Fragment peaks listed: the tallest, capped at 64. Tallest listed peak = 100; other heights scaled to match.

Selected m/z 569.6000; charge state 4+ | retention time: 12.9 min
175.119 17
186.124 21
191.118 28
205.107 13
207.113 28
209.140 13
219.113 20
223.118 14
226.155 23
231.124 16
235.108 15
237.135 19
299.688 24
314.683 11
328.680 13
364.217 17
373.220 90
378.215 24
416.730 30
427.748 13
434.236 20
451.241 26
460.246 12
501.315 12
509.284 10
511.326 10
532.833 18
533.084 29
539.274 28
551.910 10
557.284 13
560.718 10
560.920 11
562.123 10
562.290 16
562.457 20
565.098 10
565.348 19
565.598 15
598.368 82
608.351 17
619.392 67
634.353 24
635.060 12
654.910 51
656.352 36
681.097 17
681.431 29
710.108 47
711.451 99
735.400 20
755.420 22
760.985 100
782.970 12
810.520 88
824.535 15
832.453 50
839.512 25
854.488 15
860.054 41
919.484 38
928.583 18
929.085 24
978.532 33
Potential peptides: {"FSGKHVVVIAERKILPKPTR": 0.99}
PTMs: none
Chemical formula: C105H179N31O25
Monoisotopic mass: 2274.3688 Da
Error: +0.9 ppm
Matched intensity: 72%
Precursor neutral mass: 2274.371 Da
Matched peaks:
175.119 17 y1
186.124 21 internal GK
191.118 28 n/a
205.107 13 n/a
207.113 28 a2
209.140 13 internal HV-CO
219.113 20 n/a
223.118 14 n/a
226.155 23 internal PK
231.124 16 n/a
235.108 15 b2
237.135 19 internal HV
299.688 24 y5 2+
314.683 11 n/a
328.680 13 b6 2+
364.217 17 n/a
373.220 90 y3
378.215 24 b7 2+
416.730 30 n/a
427.748 13 b8 2+
434.236 20 n/a
451.241 26 n/a
460.246 12 n/a
501.315 12 y4
509.284 10 n/a
511.326 10 n/a
532.833 18 y19 4+
533.084 29 y19 4+ 13C
539.274 28 b5-H2O
551.910 10 n/a
557.284 13 b5
560.718 10 n/a
560.920 11 n/a
562.123 10 n/a
562.290 16 n/a
562.457 20 n/a
565.098 10 parent-H2O 4+
565.348 19 parent-NH3 4+
565.598 15 parent-NH3 4+ 13C
598.368 82 y5
608.351 17 n/a
619.392 67 y10 2+
634.353 24 n/a
635.060 12 b17 3+
654.910 51 y11 2+
656.352 36 b6
681.097 17 y18 3+
681.431 29 y18 3+ 13C
710.108 47 y19 3+
711.451 99 y6
735.400 20 n/a
755.420 22 b7
760.985 100 y13 2+
782.970 12 b14 2+
810.520 88 y14 2+
824.535 15 y7
832.453 50 n/a
839.512 25 b15 2+
854.488 15 b8
860.054 41 y15 2+
919.484 38 n/a
928.583 18 y16 2+
929.085 24 y16 2+ 13C
978.532 33 n/a

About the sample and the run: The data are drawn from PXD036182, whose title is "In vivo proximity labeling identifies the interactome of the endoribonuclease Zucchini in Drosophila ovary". Sampled organism(s): Drosophila melanogaster. The sample: material: ovary; genotype: transgenic Zucchini-TurboID; treatment: bait: Zucchini-TurboID; extract: streptavidin-enriched biotinylated peptides. Protein cleavage by trypsin. Fragmentation: HCD; instrument: Orbitrap Eclipse.